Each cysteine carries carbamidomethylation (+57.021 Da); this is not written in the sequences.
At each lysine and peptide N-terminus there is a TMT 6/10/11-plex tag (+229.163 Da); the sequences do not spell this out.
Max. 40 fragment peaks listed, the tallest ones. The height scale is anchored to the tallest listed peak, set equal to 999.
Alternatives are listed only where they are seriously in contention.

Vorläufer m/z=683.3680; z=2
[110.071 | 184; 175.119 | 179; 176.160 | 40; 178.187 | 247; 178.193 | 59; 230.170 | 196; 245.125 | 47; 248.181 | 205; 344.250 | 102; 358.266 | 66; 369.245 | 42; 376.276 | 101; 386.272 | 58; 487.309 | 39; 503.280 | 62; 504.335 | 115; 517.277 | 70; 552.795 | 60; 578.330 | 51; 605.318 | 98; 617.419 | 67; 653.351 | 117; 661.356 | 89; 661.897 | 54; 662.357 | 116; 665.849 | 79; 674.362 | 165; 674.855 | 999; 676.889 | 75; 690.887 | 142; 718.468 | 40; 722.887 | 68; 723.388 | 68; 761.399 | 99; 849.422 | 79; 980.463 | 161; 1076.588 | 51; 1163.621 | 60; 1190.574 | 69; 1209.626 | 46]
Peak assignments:
mz,ion
175.119,y1
849.422,y9
980.463,y10
386.272,b1
517.277,b8++
552.795,b9++
245.125,y2-NH3
761.399,b5-NH3
674.362,p-H2O++
674.855,p-NH3++
230.170,whole tag
Peptide candidates: {"RMFGGPGTASR": "firm, 99%"}
Chemical formula: C55[13C]4H97N18[15N]O16S | Calculated mass: 1364.7186 Da | Mass error: +2.1 ppm | Share of listed intensity explained: 45% | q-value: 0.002 | Protein match: Vimentin (VIM, P08670) | Protein positions: 13-23 | Protein's organism: Homo sapiens | Precursor neutral mass: 1364.721 Da | Order not shown by the fragments: F3-T8

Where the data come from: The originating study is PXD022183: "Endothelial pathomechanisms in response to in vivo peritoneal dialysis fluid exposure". organism=Homo sapiens. Enzyme used for proteolysis: trypsin. The spectra come from Q Exactive, and fragmentation was by HCD.